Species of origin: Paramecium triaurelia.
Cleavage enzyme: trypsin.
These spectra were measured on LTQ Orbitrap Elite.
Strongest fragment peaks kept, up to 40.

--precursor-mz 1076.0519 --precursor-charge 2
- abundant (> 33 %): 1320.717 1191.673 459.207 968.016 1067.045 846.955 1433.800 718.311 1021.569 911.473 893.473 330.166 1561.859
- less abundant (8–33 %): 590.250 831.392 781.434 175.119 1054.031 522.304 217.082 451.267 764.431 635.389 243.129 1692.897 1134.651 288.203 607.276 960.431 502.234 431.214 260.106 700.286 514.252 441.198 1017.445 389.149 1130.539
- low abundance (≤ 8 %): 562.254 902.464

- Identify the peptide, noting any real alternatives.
  TDLEMQIEGLKEELAYLR 99%

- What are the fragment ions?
  175.12 → y1
217.08 → b2
260.11 → MQ internal
288.20 → y2
330.17 → b3
389.15 → EMQ internal
431.21 → a4
441.20 → b4-H2O
451.27 → y3
459.21 → b4
502.23 → LEMQ internal
522.30 → y4
562.25 → a5
590.25 → b5
635.39 → y5
718.31 → b6
764.43 → y6
781.43 → y13++
831.39 → b7
846.96 → y14++
893.47 → y7
902.46 → y15-H2O++
911.47 → y15++
960.43 → b8
968.02 → y16++
1021.57 → y8
1067.05 → prec-H2O++
1130.54 → b10
1134.65 → y9
1191.67 → y10
1320.72 → y11
1433.80 → y12
1561.86 → y13
1692.90 → y14